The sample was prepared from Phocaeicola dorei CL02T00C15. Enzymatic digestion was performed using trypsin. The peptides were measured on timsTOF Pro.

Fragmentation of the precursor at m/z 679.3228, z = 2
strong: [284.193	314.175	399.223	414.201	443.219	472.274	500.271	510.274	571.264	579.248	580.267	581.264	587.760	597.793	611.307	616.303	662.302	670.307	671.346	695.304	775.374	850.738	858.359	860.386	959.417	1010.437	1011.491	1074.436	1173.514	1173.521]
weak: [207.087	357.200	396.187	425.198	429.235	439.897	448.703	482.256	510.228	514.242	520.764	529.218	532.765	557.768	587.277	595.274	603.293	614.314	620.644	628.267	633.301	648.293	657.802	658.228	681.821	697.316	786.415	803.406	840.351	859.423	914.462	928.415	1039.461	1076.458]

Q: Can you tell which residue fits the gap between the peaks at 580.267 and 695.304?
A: The interval measures 115.037 and matches aspartate (D), residue mass 115.027.

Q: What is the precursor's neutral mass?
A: It is 1356.631 Da, since (m/z − 1.00728) × 2 gives that value.

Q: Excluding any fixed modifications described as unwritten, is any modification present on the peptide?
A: The answer is yes: oxidation on M9.

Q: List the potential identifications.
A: {"ALVDTYDNM[+15.9949]ATK": 0.99}

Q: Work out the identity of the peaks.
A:
| m/z | ion |
|---|---|
| 1074.436 | y9 |
| 695.304 | y6 |
| 959.417 | y8 |
| 670.307 | precursor-H2O^2 |
| 858.359 | y7 |
| 284.193 | b3 |
| 399.223 | b4 |
| 1173.514 | y10 |
| 500.271 | b5 |
| 1010.437 | y9-CH4SO |
| 472.274 | a5 |
| 580.267 | y5 |
| 429.235 | internal LVDT |
| 482.256 | b5-H2O |
| 529.218 | y9-NH3^2 |
| 1039.461 | b9 |
| 840.351 | y7-H2O |